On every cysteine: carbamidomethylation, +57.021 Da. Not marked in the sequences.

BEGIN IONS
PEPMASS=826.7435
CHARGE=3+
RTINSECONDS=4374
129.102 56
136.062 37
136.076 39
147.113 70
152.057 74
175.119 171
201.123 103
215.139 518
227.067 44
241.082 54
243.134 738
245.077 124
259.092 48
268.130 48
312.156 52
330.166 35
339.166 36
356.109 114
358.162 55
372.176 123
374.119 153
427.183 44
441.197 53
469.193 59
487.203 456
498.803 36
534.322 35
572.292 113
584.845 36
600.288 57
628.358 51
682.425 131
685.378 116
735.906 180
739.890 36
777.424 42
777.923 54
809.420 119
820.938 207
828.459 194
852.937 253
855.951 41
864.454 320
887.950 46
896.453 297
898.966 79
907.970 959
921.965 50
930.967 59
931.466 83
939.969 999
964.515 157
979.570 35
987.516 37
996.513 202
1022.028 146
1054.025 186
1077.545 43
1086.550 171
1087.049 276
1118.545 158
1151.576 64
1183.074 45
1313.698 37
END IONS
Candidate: LEEDISSSM[Oxidation]TNSTAASRPPVTLR [almost certain]
Formula: C101H172N30O40S
Precursor error: +0.8 ppm
Explained intensity: 88%
Cleavages seen: 16 of 22
Organism: Homo sapiens
Assignments:
- 175.119: y1+
- 682.425: y6+
- 498.803: y9++
- 534.322: y10++
- 584.845: y11++
- 628.358: y12++
- 685.378: y13++
- 735.906: y14++
- 809.420: y15++
- 852.937: y16++
- 896.453: y17++
- 939.969: y18++
- 996.513: y19++
- 1054.025: y20++
- 1118.545: y21++
- 1183.074: y22++
- 243.134: b2+
- 372.176: b3+
- 487.203: b4+
- 600.288: b5+
- 979.570: y9-NH3+
- 777.424: y15-CH4SO++
- 820.938: y16-CH4SO++
- 864.454: y17-CH4SO++
- 907.970: y18-CH4SO++
- 930.967: y18-H2O++
- 964.515: y19-CH4SO++
- 1022.028: y20-CH4SO++
- 1086.550: y21-CH4SO++
- 469.193: b4-H2O+
- 215.139: a2+
- 572.292: a5+
- 201.123: IS internal
- 227.067: ED-H2O internal
- 241.082: EE-H2O internal
- 245.077: ED internal
- 259.092: EE internal
- 356.109: EED-H2O internal
- 358.162: EDI internal
- 374.119: EED internal
- 777.923: y15-CH4SO++ isotope
- 931.466: y18-H2O++ isotope
- 1087.049: y21-CH4SO++ isotope

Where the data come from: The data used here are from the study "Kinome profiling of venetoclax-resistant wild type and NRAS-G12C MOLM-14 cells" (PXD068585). The sample analysed here came from Homo sapiens. Sample conditions: strain: MOLM-14; material: cells; genotype: NRAS G12C; extract: multiplexed kinase inhibitor bead enrichment. Proteins were proteolysed with trypsin. Instrument and fragmentation method: Q Exactive HF, HCD.